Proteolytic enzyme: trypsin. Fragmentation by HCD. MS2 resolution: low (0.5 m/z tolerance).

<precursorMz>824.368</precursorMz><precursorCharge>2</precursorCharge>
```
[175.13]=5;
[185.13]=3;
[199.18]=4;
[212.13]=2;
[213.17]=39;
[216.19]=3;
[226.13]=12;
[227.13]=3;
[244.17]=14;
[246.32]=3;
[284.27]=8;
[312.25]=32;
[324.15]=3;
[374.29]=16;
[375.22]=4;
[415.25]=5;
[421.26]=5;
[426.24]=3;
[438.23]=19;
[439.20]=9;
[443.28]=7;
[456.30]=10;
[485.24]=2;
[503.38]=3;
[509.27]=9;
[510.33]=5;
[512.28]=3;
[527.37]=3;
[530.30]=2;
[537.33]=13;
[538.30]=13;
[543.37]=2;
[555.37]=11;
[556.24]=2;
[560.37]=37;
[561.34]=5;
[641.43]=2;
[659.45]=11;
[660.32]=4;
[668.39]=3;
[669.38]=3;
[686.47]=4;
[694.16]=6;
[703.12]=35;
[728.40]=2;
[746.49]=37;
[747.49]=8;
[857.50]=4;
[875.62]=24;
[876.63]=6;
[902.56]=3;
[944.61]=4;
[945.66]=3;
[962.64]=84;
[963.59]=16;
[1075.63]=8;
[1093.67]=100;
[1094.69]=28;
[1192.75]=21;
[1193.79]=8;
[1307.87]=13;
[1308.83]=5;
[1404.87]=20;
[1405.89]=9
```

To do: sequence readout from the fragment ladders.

The 2+ precursor at m/z 824.368 corresponds to a neutral mass of 1646.721 Da.

Start at 19.018 (water plus a proton) and follow the y series from the C-terminus:
y1 175.13: +156.11 = R
y2 246.32: +71.19 = A
y? 374.29: +127.97 = a mass that would fit K/Q, or A + G
y? 503.38: +129.09 = E
y? 560.37: +56.99 = G
y? 659.45: +99.08 = V
y? 746.49: +87.04 = S
y? 875.62: +129.13 = E
y? 962.64: +87.02 = S
y? 1093.67: +131.03 = M
y? 1192.75: +99.08 = V
y? 1307.87: +115.12 = D
y? 1404.87: +97.00 = P
Delta mass, final y ion to intact peptide (MH+): 242.86 = a mass that would fit D + K/Q, or E + N, or G + W, or R + S

From the N-terminus, the b series, with one proton (1.007) as its origin:
b2 244.17: +243.16 = a mass that would fit D + K/Q, or E + N, or G + W, or R + S
b4 456.30: +212.13 = a mass that would fit D + P, or L/I + V
b5 555.37: +99.07 = V
b6 686.47: +131.10 = M
b8 902.56: +216.09 = a mass that would fit D + T, or E + S

These singly charged ions give only part of the sequence: [243.16]PDVMSESVGE[127.97]AR.

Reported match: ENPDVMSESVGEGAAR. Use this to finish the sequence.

The gap of 243.16 is EN, calculated 243.086.
The gap of 127.97 is GA, calculated 128.059.
Total: 1646.721 Da calculated, 1646.721 Da from the precursor.

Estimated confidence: 99%
Assigned peaks: y11 (1093.67), y10 (962.64), y6 (560.37), y8 (746.49), y14++ (703.12), y11 13C (1094.69), y9 (875.62), y12 (1192.75), y14 (1404.87), b4-H2O (438.23), y10 13C (963.59), y4 (374.29), b2 (244.17), b5-NH3 (538.30), y13 (1307.87), b5-H2O (537.33), b2-H2O (226.13), y7 (659.45), b5 (555.37), b4 (456.30), y14 13C (1405.89), y12 13C (1193.79), y11-H2O (1075.63), y8 13C (747.49), y9 13C (876.63), y6 13C (561.34), y1 (175.13), y13 13C (1308.83), b6 (686.47), y9-H2O (857.50), y7 13C (660.32), y10-H2O (944.61), y4 13C (375.22), a5 (527.37), b6-H2O (668.39), y5 (503.38), y2 (246.32), b3-NH3 (324.15), b8 (902.56), a2 (216.19), y10-H2O 13C (945.66), y6-NH3 (543.37), y8-H2O (728.40), y7-H2O (641.43), b5 13C (556.24)